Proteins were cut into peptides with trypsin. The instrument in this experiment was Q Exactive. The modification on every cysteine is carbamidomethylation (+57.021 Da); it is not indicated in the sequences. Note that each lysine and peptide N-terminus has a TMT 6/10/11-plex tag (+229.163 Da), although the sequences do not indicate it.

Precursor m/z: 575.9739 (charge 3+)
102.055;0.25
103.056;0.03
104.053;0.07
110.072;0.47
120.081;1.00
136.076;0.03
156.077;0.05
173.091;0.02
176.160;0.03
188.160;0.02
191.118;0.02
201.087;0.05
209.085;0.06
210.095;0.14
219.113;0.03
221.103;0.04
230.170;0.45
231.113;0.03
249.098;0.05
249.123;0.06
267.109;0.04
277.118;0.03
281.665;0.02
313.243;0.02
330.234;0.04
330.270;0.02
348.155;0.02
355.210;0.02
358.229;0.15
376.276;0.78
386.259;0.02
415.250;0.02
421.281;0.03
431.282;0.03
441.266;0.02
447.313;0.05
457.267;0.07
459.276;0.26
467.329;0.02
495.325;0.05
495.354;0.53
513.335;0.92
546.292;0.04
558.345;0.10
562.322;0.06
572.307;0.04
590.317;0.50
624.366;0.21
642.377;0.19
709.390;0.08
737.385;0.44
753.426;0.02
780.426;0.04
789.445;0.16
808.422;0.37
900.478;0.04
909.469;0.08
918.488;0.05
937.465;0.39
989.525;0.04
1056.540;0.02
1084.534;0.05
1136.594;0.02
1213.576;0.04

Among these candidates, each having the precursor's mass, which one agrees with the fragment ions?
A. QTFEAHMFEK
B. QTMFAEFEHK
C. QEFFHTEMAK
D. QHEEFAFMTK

The peptide is QTMFAEFEHK (B).

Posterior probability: 99%
Annotation: E immonium at 102.06, M immonium at 104.05, H immonium at 110.07, F immonium at 120.08, internal AE-CO at 173.09, internal FA-CO at 191.12, internal AE at 201.09, internal FA at 219.11, cleaved tag at 230.17, internal EH-H2O at 249.10, internal EF-CO at 249.12, internal EH at 267.11, internal EF at 277.12, a(1) at 330.23, internal FAE at 348.16, b(1) at 358.23, y(1) at 376.28, a(2) at 431.28, b(2)-H2O at 441.27, b(2) at 459.28, y(2)-H2O at 495.33, y(2) at 513.34, a(3) at 562.32, b(3)-H2O at 572.31, b(3) at 590.32, y(3)-H2O at 624.37, y(3) at 642.38, a(4) at 709.39, b(4) at 737.39, a(5) at 780.43, y(4) at 789.45, b(5) at 808.42, y(5)-H2O at 900.48, a(6) at 909.47, y(5) at 918.49, b(6) at 937.47, y(6) at 989.53, a(7) at 1056.54, b(7) at 1084.53, y(7) at 1136.59, b(8) at 1213.58